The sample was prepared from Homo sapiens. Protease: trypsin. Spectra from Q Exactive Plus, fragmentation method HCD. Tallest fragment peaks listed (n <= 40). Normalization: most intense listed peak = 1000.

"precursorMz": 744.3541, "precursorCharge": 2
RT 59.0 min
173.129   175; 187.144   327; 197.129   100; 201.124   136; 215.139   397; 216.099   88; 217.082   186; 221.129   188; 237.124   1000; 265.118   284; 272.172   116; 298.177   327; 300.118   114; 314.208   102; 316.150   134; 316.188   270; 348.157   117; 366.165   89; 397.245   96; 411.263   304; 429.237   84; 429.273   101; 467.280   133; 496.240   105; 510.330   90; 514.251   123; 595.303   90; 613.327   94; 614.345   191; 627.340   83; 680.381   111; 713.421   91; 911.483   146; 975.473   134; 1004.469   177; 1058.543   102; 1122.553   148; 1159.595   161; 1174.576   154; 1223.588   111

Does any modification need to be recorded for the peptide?
Yes; oxidation on M6 and a SILAC label on K13.

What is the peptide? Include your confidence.
TYTFDM(ox)VFGASTK(+4) 0.99

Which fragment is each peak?
mz,ion
216.099,internal GAS
237.124,a2
265.118,b2
348.157,b3-H2O
366.165,b3
467.280,y5
614.345,y6
713.421,y7
911.483,y9-CH4SO
975.473,y9
1058.543,y10-CH4SO
1122.553,y10
1159.595,y11-CH4SO
1223.588,y11

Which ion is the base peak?
The ion at m/z 237.124 is a2, corresponding to the first 2 residues (TY), charge 1+, minus CO.

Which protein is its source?
Kinesin-like protein KIF11 (KIF11, P52732), residues 65 to 77.